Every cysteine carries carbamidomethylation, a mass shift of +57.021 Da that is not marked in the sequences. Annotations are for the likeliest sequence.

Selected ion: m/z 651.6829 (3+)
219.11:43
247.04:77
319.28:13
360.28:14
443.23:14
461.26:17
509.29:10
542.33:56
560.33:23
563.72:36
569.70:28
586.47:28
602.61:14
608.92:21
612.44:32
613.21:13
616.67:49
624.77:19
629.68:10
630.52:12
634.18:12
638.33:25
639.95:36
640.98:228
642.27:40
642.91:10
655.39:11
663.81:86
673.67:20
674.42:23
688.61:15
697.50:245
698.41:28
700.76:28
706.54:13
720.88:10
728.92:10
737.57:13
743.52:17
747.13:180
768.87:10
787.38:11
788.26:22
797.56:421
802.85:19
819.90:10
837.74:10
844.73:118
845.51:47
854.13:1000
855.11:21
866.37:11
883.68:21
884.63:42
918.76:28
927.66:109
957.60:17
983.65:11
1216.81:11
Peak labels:
219.11	a2
247.04	b2
542.33	b5-H2O
560.33	b5
608.92	b11(2+)
612.44	y10(2+)
638.33	y5
640.98	y11(2+)
673.67	b6
697.50	y12(2+)
747.13	y13(2+)
797.56	y14(2+)
844.73	b8 or y15-H2O(2+)
854.13	y15(2+)
927.66	y16(2+)
Putative peptide: VFLTVLGNDKEVENTFK
Estimated confidence: confident, 99%
Mods: none; Formula: C89H141N21O28; Precursor mass error: +0.7 ppm; Intensity explained: 74%; Bonds covered: 9 of 16; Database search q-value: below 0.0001; Measured neutral mass: 1952.027 Da; Residues the ladder does not order: N8-E11, E13-K17

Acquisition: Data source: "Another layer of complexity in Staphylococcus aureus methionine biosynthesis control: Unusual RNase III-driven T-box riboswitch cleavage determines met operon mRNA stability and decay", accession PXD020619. Taxon: Staphylococcus aureus subsp. aureus str. Newman. Conditions of this sample: strain: Newman; material: cells; medium: chemically defined medium without methionine; treatment: methionine addition after methionine deprivation; dose: 10 mM methionine; time: 60 min after methionine addition; method: Orbitrap Elite, label-free. The proteins underwent trypsin digestion. Fragmentation mode: CID. Low-resolution MS/MS; allow 0.5 m/z on fragment masses.